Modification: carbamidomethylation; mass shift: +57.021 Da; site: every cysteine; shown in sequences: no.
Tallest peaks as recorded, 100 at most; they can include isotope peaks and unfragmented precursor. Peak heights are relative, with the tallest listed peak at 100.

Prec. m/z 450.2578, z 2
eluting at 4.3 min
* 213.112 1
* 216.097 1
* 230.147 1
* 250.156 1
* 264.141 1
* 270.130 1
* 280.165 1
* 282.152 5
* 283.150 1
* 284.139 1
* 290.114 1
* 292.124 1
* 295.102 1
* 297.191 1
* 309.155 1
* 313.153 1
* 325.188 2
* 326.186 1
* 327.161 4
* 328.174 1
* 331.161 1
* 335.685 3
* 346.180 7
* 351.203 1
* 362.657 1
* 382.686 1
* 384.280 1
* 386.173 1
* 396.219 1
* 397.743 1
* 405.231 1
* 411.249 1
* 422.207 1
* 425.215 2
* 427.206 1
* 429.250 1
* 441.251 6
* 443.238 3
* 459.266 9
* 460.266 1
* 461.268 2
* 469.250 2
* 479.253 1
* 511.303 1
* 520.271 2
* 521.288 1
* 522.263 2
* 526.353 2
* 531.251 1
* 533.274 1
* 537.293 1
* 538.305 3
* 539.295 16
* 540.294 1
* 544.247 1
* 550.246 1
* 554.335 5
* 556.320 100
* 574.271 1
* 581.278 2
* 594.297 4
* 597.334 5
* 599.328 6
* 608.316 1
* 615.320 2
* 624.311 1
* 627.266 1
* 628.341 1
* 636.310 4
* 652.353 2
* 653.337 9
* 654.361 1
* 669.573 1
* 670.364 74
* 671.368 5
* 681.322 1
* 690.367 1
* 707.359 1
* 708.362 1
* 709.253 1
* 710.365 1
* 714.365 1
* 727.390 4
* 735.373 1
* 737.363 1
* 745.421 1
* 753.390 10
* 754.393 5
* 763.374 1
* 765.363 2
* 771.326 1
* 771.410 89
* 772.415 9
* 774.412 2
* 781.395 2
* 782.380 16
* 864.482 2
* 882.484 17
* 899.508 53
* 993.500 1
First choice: KTNPIGNR [secure, 99%]
Modified residues: none; Matched intensity: 74%; Cleavages seen: 5 of 7; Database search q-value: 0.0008; Protein: Small ribosomal subunit protein uS3 (rpsC, A5FMZ4); Neutral mass: 898.501 Da; Termini: one end was not made by the enzyme; Order not fixed by the main ion series: G6-R8
Labelled peaks:
216.097 int. TN
230.147 b2
313.153 int. TNP
325.188 int. NPI
326.186 b3-H2O
327.161 b3-NH3
328.174 y3-H2O
335.685 y6(2+)
346.180 y3
441.251 b4
459.266 y4
460.266 y4 13C
539.295 y5-NH3
540.294 y5-NH3 13C
554.335 b5
556.320 y5
653.337 y6-NH3
670.364 y6
671.368 y6 13C
753.390 y7-H2O
754.393 y7-H2O 13C
771.410 y7
772.415 y7 13C
899.508 p

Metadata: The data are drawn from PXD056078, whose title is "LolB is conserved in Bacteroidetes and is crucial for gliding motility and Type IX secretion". Source organism: Flavobacterium johnsoniae. enzyme=trypsin. The data come from timsTOF Pro.